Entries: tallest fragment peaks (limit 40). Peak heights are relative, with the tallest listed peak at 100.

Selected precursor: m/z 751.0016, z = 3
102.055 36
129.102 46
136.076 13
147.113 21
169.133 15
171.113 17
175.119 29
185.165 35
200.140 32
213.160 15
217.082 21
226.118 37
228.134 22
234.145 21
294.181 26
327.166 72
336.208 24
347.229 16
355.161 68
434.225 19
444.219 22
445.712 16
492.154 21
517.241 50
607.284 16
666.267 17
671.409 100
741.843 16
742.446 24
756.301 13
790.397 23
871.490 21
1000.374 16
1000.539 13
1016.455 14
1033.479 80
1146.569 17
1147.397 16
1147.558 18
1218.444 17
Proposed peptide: IVNDDTM[Oxidation]DEDSEEAPQVTVK (good, 90%)
Modifications: oxidation on M7
Molecular formula: C91H147N23O41S
Monoisotopic mass: 2249.9846 Da
Intensity explained: 32%
Bond coverage: 7 of 19
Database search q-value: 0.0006
Neutral mass: 2249.983 Da
Order not shown by the fragments: I1-V2, N3-S11, P15-V17, T18-V19
Peaks accounted for: {"y6": 671.409, "y1-H2O": 129.102, "immonium E": 102.055, "a2": 185.165, "y7": 742.446, "y6 2+": 336.208, "y8": 871.490, "y1": 147.113, "y3": 347.229, "b2": 213.160, "y9": 1000.539}

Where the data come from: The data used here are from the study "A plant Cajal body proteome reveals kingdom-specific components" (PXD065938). The sample was obtained from Nicotiana benthamiana. The sample: material: leaf nuclear fractions and isolated Cajal bodies; extract: fluorescence-activated sorted nuclei and particles, crosslink reversed; method: label-free, Orbitrap Exploris 480, top20 HCD; pooled peak list. Digestion was done with trypsin. Fragment peaks have been charge-reduced to 1+ wherever their charge could be determined.